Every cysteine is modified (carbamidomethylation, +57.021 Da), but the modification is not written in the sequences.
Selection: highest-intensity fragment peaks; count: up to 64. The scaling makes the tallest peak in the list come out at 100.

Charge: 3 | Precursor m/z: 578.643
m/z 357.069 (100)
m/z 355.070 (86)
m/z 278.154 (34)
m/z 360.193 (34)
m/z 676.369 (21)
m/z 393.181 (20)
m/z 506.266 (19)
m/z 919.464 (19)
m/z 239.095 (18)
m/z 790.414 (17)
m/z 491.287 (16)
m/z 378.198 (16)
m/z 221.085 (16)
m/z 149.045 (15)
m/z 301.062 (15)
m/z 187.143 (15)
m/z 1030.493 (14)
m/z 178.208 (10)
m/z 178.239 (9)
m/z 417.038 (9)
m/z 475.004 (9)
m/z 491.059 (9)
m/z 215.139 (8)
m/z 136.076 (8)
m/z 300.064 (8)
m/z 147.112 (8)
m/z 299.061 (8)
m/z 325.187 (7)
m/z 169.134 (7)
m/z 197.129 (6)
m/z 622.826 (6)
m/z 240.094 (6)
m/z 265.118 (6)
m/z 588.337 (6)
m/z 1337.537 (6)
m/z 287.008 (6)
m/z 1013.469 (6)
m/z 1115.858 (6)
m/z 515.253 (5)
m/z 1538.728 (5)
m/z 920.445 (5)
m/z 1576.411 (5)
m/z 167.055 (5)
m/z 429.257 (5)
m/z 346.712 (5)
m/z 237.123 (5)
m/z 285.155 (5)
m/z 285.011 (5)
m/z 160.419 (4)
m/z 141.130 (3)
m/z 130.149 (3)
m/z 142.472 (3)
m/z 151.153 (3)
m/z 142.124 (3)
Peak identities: 147.112: y1 +K; 278.154: y2 +M; 393.181: y3 +D; 506.266: y4 +I; 676.369: y6 +GI; 790.414: y7 +N; 919.464: y8 +E; 215.139: b2 +IT; 378.198: b3 +Y; 491.287: b4 +L; 588.337: b5 +P; 1030.493: y9-NH3; 515.253: y9-H2O++; 197.129: b2-H2O; 360.193: b3-H2O; 187.143: a2; 285.155: int(NGI); 325.187: int(PVQ); 136.076: immonium Y
Candidates:
1. ITYLPVQENGIIDMK (0.99)
Modified residues: none | Elemental formula: C78H128N18O24S | Explained intensity: 40% | Bonds covered: 11 of 14 | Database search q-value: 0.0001 | Protein: cysteine desulfurase (LOC113493504, A0A7E5VG99) | Organism: Trichoplusia ni | Residues the ladder does not order: I1-T2, V6-Q7, G10-I11

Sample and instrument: The study covers Spodoptera frugiperda and Trichoplusia ni. Experimental condition: strain: High Five; material: cells; extract: tryptic peptides, high pH reversed-phase prefractionated; method: MaxQuant Andromeda peak list, HCD FTMS. Peptides were produced with trypsin as the protease. Note that fragments of known charge are reported as if singly charged.